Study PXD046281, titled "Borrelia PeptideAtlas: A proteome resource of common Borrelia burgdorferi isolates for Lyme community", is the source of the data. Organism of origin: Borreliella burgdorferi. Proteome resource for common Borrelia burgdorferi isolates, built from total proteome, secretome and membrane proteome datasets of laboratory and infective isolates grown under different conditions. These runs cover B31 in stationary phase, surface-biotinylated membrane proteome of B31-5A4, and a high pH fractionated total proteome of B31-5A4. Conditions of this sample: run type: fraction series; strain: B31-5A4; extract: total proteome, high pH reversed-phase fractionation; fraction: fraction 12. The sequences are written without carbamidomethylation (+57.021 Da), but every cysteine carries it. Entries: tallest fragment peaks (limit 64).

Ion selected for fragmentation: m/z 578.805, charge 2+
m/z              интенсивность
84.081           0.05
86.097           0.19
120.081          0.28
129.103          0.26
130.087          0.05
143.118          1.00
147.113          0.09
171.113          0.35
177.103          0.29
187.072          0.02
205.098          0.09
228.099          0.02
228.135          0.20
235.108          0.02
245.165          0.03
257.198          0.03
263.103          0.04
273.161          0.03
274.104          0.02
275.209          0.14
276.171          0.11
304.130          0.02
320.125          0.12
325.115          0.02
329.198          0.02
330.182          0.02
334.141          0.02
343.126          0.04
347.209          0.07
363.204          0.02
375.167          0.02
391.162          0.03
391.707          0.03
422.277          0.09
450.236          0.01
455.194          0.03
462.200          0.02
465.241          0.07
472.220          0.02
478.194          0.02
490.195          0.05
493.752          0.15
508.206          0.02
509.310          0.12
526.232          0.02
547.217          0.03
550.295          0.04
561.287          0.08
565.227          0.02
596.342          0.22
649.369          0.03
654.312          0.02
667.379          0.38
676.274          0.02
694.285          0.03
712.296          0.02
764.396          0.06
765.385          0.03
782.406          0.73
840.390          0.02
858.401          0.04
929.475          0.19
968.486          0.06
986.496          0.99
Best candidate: AVGM[Oxidation]KYSEKK
Assignment confidence: 99%
Mods: oxidation on M4
Formula: C50H85N13O16S
Matched intensity: 50%
Bonds covered: 5 of 9
Observed mass: 1155.595 Da
Identified fragments:
* 84.081 = Imm-K-17
* 129.103 = y1-18
* 130.087 = y1-17
* 143.118 = a2
* 147.113 = y1
* 171.113 = b2
* 228.135 = b3
* 257.198 = y2-18
* 275.209 = y2
* 304.130 = VGM[Oxidation] internal
* 375.167 = b4
* 465.241 = y7^2
* 493.752 = y8^2
* 526.232 = M[Oxidation]KYS internal
* 929.475 = y7
* 968.486 = y8-18
* 986.496 = y8